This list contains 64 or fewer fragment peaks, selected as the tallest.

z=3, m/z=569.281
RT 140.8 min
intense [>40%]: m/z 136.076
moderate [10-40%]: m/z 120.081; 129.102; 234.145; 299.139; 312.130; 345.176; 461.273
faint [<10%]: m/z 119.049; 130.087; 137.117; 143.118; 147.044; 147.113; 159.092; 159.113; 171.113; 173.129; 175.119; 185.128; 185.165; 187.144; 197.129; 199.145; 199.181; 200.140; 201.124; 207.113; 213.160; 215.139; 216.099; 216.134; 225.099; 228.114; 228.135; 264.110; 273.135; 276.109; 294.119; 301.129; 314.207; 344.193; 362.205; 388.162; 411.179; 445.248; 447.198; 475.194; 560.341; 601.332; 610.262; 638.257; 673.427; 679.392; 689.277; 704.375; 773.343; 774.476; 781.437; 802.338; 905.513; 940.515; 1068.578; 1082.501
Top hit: YYSSHYMTLVVQSK
Est. probability: 0.99
Calculated monoisotopic mass: 1704.8181 Da
Source protein: Nardilysin (NRDC, O43847)
Protein positions: 373-386
Species: Homo sapiens
Assigned peaks:
129.102: y1-H2O
130.087: y1-NH3
136.076: immonium Y
147.113: y1
185.165: int LV-CO
187.144: int TL-CO
197.129: int TL-H2O
199.145: int VV
200.140: int VQ-CO
213.160: int LV
215.139: int TL
216.099: int QS
216.134: y2-H2O
225.099: int SH
228.135: int VQ
234.145: y2
273.135: int HY-CO
294.119: int SSH-H2O
299.139: a2
301.129: int HY
312.130: int SSH
314.207: int TLV
344.193: y3-H2O
345.176: y3-NH3
362.205: y3
388.162: int SHY
445.248: int MTLV
461.273: y4
475.194: int YSSH
560.341: y5
610.262: a5
638.257: b5
673.427: y6
774.476: y7
905.513: y8
1068.578: y9

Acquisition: The sample was obtained from Homo sapiens. Experimental condition: material: eutopic endometrial stromal cells; method: SILAC spike-in standard, Q Exactive LC-MS/MS. Enzymatic digestion was performed using trypsin. Precursor fragmentation: HCD.